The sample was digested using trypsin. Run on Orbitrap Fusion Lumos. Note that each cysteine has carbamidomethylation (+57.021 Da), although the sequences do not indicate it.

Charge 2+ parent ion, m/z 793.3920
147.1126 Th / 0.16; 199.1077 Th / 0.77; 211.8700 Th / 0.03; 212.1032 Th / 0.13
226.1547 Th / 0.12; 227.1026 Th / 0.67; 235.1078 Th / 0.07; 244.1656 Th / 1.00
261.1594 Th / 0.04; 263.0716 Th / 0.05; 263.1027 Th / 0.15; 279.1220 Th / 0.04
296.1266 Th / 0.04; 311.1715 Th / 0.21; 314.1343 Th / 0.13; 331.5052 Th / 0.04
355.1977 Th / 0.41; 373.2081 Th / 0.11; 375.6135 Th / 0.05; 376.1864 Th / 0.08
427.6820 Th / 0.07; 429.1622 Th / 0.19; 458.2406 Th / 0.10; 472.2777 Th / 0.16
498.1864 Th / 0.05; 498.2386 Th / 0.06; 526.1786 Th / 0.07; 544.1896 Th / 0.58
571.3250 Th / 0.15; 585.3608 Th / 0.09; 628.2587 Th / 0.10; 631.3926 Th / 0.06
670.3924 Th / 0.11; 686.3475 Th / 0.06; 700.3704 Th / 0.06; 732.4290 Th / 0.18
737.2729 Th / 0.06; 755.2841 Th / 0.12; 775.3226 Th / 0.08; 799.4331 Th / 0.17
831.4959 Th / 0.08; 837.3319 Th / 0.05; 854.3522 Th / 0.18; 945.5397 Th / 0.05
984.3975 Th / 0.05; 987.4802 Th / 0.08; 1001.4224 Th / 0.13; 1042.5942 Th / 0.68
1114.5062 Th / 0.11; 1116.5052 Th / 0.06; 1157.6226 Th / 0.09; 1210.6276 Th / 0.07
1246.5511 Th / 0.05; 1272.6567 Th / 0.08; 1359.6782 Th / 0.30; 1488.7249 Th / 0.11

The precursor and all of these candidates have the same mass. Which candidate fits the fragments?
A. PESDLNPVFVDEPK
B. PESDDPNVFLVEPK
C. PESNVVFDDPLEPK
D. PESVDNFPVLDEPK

Answer: B (PESDDPNVFLVEPK). b and y ion matches: 10 for A, 21 for B, 8 for C and 8 for D.

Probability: 99%
Ion assignments:
y1	147.1126
a2	199.1077
int. PN	212.1032
y2-H2O	226.1547
b2	227.1026
y2	244.1656
int. FL	261.1594
b3-H2O	296.1266
int. PNV	311.1715
b3	314.1343
y3-H2O	355.1977
y3	373.2081
b4	429.1622
int. PNVF	458.2406
y4	472.2777
b5-H2O	526.1786
b5	544.1896
int. PNVFL	571.3250
y5	585.3608
int. PNVFLV	670.3924
y6	732.4290
b7-H2O	737.2729
b7	755.2841
y7	831.4959
b8-NH3	837.3319
b8	854.3522
y8	945.5397
b9-NH3	984.3975
b9	1001.4224
y9	1042.5942
b10	1114.5062
y10	1157.6226
y11	1272.6567
y12	1359.6782
y13	1488.7249